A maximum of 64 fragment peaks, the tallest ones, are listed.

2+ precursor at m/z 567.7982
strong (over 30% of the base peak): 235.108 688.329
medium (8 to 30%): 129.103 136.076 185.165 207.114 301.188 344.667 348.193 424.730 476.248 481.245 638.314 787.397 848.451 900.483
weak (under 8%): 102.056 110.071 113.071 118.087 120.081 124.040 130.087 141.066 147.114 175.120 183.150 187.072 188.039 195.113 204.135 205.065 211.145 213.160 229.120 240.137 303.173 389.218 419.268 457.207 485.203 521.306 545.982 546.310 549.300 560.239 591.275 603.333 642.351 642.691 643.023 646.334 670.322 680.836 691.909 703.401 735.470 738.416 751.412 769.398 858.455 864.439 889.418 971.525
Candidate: YALVPDSGGAGK 0.99
PTMs: none | Chemical formula: C50H79N13O17 | Theoretical neutral mass: 1133.5717 Da | Precursor error: +8.9 ppm | Matched intensity: 62% | Bond coverage: 9 of 11 | Source protein: N-methylhydantoinase B (SAMN02745219_00377, A0A1M6BBF4) | Residues: 433-444
Fragment matches:
  129.103 y1-H2O
  130.087 y1-NH3
  136.076 imm Y
  147.114 y1
  185.165 internal LV-CO
  204.135 y2
  207.114 a2
  213.160 internal LV
  235.108 b2
  344.667 y8++
  348.193 b3
  389.218 y5
  476.248 y6
  485.203 internal PDSGGA
  591.275 y7
  670.322 y8-H2O
  688.329 y8
  787.397 y9
  900.483 y10
  971.525 y11

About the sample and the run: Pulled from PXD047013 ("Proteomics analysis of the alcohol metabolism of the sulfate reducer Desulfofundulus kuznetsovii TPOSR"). Organism: Desulfofundulus sp. TPOSR. Sample details: strain: TPOSR (DSM 110707); genome: GCF_011393055.1; material: cells; treatment: lactate (20 mM) as electron donor; time: mid-exponential phase. Digested with trypsin. These are HCD spectra acquired on Orbitrap Exploris 480.